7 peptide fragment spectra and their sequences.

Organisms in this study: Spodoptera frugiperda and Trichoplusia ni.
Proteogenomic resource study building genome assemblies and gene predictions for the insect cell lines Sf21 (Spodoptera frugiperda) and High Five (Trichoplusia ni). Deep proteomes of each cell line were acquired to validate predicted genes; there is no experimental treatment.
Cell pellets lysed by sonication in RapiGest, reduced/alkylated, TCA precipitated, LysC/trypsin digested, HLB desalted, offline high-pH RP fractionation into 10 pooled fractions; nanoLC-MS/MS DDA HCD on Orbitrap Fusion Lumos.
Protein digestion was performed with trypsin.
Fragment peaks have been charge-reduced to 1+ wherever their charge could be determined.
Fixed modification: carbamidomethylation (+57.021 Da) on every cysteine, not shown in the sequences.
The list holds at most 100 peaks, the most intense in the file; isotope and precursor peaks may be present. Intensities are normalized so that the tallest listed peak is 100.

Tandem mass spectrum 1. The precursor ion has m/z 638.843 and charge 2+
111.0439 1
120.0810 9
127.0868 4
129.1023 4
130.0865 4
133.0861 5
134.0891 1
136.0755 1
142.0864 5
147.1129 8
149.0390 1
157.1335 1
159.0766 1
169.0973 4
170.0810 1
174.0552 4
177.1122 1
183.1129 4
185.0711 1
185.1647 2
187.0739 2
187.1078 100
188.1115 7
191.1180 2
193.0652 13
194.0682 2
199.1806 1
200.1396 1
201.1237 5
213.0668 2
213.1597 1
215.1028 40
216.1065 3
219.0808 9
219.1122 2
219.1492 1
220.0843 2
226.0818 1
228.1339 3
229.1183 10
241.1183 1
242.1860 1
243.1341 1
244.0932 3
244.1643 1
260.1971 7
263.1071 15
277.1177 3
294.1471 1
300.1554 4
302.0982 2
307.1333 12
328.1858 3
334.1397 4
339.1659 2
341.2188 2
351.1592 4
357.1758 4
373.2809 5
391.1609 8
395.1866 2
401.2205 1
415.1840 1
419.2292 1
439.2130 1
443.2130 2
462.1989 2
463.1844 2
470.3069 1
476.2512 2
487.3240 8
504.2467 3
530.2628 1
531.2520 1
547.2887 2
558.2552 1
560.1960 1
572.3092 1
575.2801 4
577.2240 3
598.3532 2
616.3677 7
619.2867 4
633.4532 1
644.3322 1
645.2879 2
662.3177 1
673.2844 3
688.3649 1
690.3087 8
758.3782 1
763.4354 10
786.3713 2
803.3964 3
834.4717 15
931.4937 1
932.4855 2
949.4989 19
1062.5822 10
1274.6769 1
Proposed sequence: DVLDAFENLLK
Certainty: almost certain, 99%
Competing matches: none
Matched intensity: 67%
Fragment ions:
- y1, 147.1129
- y2, 260.1971
- y3, 373.2809
- y4, 487.3240
- y5, 616.3677
- y6, 763.4354
- y7, 834.4717
- y8, 949.4989
- y9, 1062.5822
- b2, 215.1028
- b3, 328.1858
- b4, 443.2130
- y1-H2O, 129.1023
- y1-NH3, 130.0865
- y2-H2O, 242.1860
- y5-H2O, 598.3532
- y8-H2O, 931.4937
- a2, 187.1078
- int. VL-CO, 185.1647
- int. AF-CO, 191.1180
- int. NL-CO, 200.1396
- int. LD-CO, 201.1237
- int. VL, 213.1597
- int. AF, 219.1122
- int. EN-H2O, 226.0818
- int. NL, 228.1339
- int. LD, 229.1183
- int. EN, 244.0932
- int. FE, 277.1177
- int. LDA, 300.1554
- int. DAF, 334.1397
- int. ENL-H2O, 339.1659
- int. NLL, 341.2188
- int. ENL, 357.1758
- int. FEN, 391.1609
- int. AFEN, 462.1989
- int. DAFE, 463.1844
- int. FENL, 504.2467
- Imm-F, 120.0810
- a2 M+1, 188.1115
- b2 M+1, 216.1065

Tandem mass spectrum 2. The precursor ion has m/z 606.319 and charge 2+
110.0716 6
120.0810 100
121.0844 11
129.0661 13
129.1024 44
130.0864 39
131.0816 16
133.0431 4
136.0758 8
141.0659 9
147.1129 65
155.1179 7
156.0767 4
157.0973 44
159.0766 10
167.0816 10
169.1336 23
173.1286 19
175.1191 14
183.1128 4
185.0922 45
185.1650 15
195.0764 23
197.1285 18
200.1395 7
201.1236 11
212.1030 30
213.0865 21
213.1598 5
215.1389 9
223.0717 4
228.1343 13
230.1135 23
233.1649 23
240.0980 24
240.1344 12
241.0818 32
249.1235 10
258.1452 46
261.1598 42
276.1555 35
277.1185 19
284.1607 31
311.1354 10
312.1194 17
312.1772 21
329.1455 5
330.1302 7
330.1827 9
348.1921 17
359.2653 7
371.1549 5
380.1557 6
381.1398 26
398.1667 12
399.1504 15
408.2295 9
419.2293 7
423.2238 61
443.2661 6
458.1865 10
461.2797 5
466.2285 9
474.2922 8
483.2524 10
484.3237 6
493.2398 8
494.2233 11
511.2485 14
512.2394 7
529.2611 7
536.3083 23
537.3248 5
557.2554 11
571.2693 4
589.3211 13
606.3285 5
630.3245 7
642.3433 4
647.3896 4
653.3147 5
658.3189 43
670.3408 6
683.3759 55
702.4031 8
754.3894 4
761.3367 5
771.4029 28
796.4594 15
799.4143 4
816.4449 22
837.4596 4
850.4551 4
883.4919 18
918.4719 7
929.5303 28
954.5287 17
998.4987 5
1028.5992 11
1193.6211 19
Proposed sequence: QEASIFLFEK
Certainty: almost certain, 99%
Competing matches: none
Matched intensity: 59%
Fragment ions:
- y1, 147.1129
- y2, 276.1555
- y3, 423.2238
- y4, 536.3083
- y5, 683.3759
- y6, 796.4594
- y7, 883.4919
- y8, 954.5287
- b3, 329.1455
- b5, 529.2611
- y1-H2O, 129.1024
- y1-NH3, 130.0864
- y2-H2O, 258.1452
- b2-H2O, 240.0980
- b2-NH3, 241.0818
- b3-H2O, 311.1354
- b3-NH3, 312.1194
- b4-H2O, 398.1667
- b4-NH3, 399.1504
- b5-H2O, 511.2485
- b5-NH3, 512.2394
- b6-H2O, 658.3189
- b7-H2O, 771.4029
- b8-H2O, 918.4719
- a2, 230.1135
- int. AS-CO, 131.0816
- int. AS-H2O, 141.0659
- int. AS, 159.0766
- int. SI-CO, 173.1286
- int. SI-H2O, 183.1128
- int. SI, 201.1236
- int. IF-CO, 233.1649
- int. FE-CO, 249.1235
- int. IF, 261.1598
- int. FE, 277.1185
- int. SIF-H2O, 330.1827
- int. SIF, 348.1921
- int. FLF, 408.2295
- int. ASIF, 419.2293
- Imm-F, 120.0810
- Imm-F M+1, 121.0844

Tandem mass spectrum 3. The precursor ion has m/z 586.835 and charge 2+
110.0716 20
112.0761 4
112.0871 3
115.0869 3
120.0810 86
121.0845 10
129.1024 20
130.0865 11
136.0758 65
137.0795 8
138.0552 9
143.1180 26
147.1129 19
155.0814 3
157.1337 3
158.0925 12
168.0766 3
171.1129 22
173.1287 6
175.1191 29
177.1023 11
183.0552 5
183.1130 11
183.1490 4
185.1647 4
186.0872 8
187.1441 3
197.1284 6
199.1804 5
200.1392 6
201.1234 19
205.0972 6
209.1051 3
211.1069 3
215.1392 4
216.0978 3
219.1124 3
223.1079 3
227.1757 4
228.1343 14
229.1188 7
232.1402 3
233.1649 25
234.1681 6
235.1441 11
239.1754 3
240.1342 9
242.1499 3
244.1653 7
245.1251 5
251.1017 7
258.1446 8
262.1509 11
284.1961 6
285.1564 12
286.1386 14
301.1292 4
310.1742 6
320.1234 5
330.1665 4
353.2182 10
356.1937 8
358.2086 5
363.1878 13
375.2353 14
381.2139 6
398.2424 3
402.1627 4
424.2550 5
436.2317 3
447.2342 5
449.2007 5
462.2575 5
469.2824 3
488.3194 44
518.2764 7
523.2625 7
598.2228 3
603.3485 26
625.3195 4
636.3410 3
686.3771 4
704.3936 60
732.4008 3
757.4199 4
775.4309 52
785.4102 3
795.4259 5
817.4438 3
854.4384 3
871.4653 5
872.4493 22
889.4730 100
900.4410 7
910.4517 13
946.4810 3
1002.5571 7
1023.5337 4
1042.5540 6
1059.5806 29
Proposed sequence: LGINATDILSR
Certainty: almost certain, 99%
Competing matches: none
Matched intensity: 53%
Fragment ions:
- y1, 175.1191
- y2, 262.1509
- y3, 375.2353
- y4, 488.3194
- y5, 603.3485
- y6, 704.3936
- y7, 775.4309
- y8, 889.4730
- y9, 1002.5571
- y10, 1059.5806
- b2, 171.1129
- b3, 284.1961
- b4, 398.2424
- b5, 469.2824
- y1-NH3, 158.0925
- y2-NH3, 245.1251
- y3-NH3, 358.2086
- y6-H2O, 686.3771
- y7-H2O, 757.4199
- y8-H2O, 871.4653
- y8-NH3, 872.4493
- y8-H2O++, 436.2317
- y10-NH3, 1042.5540
- b4-NH3, 381.2139
- a2, 143.1180
- int. LS-CO, 173.1287
- int. LS-H2O, 183.1130
- int. NA, 186.0872
- int. IL-CO, 199.1804
- int. IN-CO, 200.1392
- int. LS, 201.1234
- int. IL, 227.1757
- int. IN, 228.1343
- int. DI, 229.1188
- int. GIN, 285.1564
- int. TDI, 330.1665
- int. GINA, 356.1937
- int. NATD, 402.1627
- Imm-R-NH3, 112.0871

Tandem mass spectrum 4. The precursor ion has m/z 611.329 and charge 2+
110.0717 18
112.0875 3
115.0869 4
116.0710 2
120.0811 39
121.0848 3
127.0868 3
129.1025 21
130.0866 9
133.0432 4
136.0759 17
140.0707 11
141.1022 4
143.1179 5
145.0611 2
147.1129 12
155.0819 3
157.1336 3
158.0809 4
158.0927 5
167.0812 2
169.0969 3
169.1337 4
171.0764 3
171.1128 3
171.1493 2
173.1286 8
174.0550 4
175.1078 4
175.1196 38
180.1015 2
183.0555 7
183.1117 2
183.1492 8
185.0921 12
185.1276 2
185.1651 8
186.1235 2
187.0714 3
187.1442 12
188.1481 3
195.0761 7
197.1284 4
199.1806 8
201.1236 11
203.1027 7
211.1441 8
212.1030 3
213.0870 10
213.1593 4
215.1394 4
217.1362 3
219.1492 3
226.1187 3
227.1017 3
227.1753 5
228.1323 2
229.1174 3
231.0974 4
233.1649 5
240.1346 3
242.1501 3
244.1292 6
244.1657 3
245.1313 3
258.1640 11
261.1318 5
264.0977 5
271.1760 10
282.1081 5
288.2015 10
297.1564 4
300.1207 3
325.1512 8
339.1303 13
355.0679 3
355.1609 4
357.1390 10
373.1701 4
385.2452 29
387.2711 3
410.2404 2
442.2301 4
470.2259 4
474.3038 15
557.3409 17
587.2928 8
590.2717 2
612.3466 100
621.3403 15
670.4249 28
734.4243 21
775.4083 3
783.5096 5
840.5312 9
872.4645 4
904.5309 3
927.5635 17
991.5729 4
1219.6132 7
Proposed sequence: ETSGLLM[+15.9949]SVIR
Certainty: almost certain, 99%
Competing matches: none
Matched intensity: 30%
Fragment ions:
- y1, 175.1196
- y2, 288.2015
- y3, 387.2711
- y4, 474.3038
- y5, 621.3403
- y6, 734.4243
- y8, 904.5309
- y9, 991.5729
- b2, 231.0974
- y1-NH3, 158.0927
- y2-NH3, 271.1760
- y5-CH4SO, 557.3409
- y6-CH4SO, 670.4249
- y7-CH4SO, 783.5096
- y8-CH4SO, 840.5312
- y9-CH4SO, 927.5635
- b2-H2O, 213.0870
- b3-H2O, 300.1207
- b4-H2O, 357.1390
- b5-H2O, 470.2259
- a2, 203.1027
- Imm-R-NH3, 112.0875

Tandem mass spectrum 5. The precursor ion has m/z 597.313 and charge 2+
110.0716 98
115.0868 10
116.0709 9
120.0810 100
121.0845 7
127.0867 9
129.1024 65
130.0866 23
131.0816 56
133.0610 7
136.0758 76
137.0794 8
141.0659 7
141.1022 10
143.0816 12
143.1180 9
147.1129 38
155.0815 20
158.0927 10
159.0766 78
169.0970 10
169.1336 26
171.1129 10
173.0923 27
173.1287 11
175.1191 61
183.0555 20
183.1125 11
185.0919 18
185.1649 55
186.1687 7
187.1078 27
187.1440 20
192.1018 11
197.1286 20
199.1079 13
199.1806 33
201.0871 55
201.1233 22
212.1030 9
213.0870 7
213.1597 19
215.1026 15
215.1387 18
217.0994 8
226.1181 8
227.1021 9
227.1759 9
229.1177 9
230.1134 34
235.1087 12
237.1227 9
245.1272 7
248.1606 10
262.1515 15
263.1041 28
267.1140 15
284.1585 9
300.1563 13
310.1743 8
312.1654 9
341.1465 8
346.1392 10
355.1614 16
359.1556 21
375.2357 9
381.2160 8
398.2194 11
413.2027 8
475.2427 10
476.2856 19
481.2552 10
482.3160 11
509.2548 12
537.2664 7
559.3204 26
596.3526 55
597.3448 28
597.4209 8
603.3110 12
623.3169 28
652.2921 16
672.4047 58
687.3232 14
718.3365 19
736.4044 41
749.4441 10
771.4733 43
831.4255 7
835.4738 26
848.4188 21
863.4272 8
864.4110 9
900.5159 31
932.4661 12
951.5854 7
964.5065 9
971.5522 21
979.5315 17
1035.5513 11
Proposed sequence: SAAEVLM[+15.9949]TLSR
Certainty: almost certain, 99%
Competing matches: none
Matched intensity: 33%
Fragment ions:
- y1, 175.1191
- y2, 262.1515
- y3, 375.2357
- y4, 476.2856
- y5, 623.3169
- y5++, 312.1654
- y6, 736.4044
- y7, 835.4738
- y8, 964.5065
- y9, 1035.5513
- b2, 159.0766
- b3, 230.1134
- b4, 359.1556
- b7, 718.3365
- b9, 932.4661
- y1-NH3, 158.0927
- y2-NH3, 245.1272
- y5-CH4SO, 559.3204
- y6-CH4SO, 672.4047
- y7-CH4SO, 771.4733
- y8-CH4SO, 900.5159
- y9-CH4SO, 971.5522
- b2-H2O, 141.0659
- b3-H2O, 212.1030
- b4-H2O, 341.1465
- a2, 131.0816
- int. AEV, 300.1563

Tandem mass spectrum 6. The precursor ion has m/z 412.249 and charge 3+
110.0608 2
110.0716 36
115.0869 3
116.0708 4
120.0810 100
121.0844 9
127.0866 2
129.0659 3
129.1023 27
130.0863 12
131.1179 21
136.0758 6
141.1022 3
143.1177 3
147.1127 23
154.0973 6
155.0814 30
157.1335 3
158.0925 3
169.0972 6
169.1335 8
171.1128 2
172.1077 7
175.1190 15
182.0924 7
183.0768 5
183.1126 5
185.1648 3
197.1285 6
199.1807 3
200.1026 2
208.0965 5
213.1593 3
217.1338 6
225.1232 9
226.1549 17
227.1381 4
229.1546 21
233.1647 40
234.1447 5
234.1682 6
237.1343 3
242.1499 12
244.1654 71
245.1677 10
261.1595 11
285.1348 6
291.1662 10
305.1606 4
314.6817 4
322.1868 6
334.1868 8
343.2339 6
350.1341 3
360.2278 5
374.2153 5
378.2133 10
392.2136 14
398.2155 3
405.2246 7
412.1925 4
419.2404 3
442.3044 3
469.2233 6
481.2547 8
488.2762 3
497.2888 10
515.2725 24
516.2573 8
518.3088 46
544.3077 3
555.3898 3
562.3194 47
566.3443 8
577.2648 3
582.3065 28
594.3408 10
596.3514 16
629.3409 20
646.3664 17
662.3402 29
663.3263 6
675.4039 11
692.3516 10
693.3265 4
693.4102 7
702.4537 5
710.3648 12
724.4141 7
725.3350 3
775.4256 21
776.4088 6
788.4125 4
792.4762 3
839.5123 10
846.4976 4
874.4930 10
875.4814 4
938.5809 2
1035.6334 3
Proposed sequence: QAPVHFLVVPK
Certainty: almost certain, 99%
Competing matches: none
Matched intensity: 48%
Fragment ions:
- y1, 147.1127
- y2, 244.1654
- y3, 343.2339
- y4, 442.3044
- y5, 555.3898
- y6, 702.4537
- y7, 839.5123
- y8, 938.5809
- y9, 1035.6334
- b2, 200.1026
- y1-H2O, 129.1023
- y1-NH3, 130.0863
- y2-H2O, 226.1549
- y2-NH3, 227.1381
- b2-H2O, 182.0924
- b2-NH3, 183.0768
- b4-H2O, 378.2133
- b5-H2O, 515.2725
- b5-NH3, 516.2573
- b6-H2O, 662.3402
- b6-NH3, 663.3263
- b7-H2O, 775.4256
- b7-NH3, 776.4088
- b8-H2O, 874.4930
- b8-NH3, 875.4814
- a2, 172.1077
- int. PVH, 334.1868
- int. FLV, 360.2278
- int. HFL, 398.2155
- int. APVH, 405.2246
- int. PVHF, 481.2547
- int. VHFL, 497.2888
- int. PVHFL, 594.3408
- int. PVHFLV, 693.4102
- Imm-H, 110.0716
- Imm-F, 120.0810
- Imm-F M+1, 121.0844
- y2 M+1, 245.1677

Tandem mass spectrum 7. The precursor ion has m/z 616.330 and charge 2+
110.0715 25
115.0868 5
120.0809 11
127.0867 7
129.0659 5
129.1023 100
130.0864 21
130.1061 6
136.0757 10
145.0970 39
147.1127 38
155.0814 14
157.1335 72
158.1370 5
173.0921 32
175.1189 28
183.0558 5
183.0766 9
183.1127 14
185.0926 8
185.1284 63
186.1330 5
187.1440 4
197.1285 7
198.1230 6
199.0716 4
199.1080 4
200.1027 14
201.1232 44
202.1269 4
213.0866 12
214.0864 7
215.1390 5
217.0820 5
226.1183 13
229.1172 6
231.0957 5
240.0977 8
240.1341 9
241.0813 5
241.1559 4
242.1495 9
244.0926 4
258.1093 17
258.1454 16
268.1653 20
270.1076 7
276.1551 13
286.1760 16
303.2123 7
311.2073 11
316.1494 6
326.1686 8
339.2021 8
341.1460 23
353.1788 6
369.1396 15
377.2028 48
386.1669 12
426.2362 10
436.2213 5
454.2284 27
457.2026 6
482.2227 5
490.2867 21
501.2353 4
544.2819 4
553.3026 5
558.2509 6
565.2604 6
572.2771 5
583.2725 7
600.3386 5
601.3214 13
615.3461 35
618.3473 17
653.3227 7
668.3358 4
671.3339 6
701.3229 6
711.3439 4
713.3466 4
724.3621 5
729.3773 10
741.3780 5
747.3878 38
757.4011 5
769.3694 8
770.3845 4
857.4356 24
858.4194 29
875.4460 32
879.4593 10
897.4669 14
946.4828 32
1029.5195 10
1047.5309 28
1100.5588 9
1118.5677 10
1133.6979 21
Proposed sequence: LATAQEQITEK
Certainty: almost certain, 99%
Competing matches: none
Matched intensity: 62%
Fragment ions:
- y1, 147.1127
- y2, 276.1551
- y3, 377.2028
- y4, 490.2867
- y5, 618.3473
- y6, 747.3878
- y7, 875.4460
- y8, 946.4828
- y9, 1047.5309
- y10, 1118.5677
- b2, 185.1284
- b3, 286.1760
- y1-H2O, 129.1023
- y1-NH3, 130.0864
- y2-H2O, 258.1454
- y5-H2O, 600.3386
- y5-NH3, 601.3214
- y6-H2O, 729.3773
- y7-H2O, 857.4356
- y7-NH3, 858.4194
- y9-H2O, 1029.5195
- y10-H2O, 1100.5588
- b3-H2O, 268.1653
- b4-H2O, 339.2021
- b7-H2O, 724.3621
- a2, 157.1335
- int. AT-CO, 145.0970
- int. AT-H2O, 155.0814
- int. AT, 173.0921
- int. IT-CO, 187.1440
- int. IT-H2O, 197.1285
- int. AQ, 200.1027
- int. TE-H2O, 213.0866
- int. IT, 215.1390
- int. TE, 231.0957
- int. QE-H2O, 240.0977
- int. QI, 242.1495
- int. QE, 258.1093
- int. QEQ, 386.1669
- int. AQEQ, 457.2026
- y1-H2O M+1, 130.1061
- a2 M+1, 158.1370
- b2 M+1, 186.1330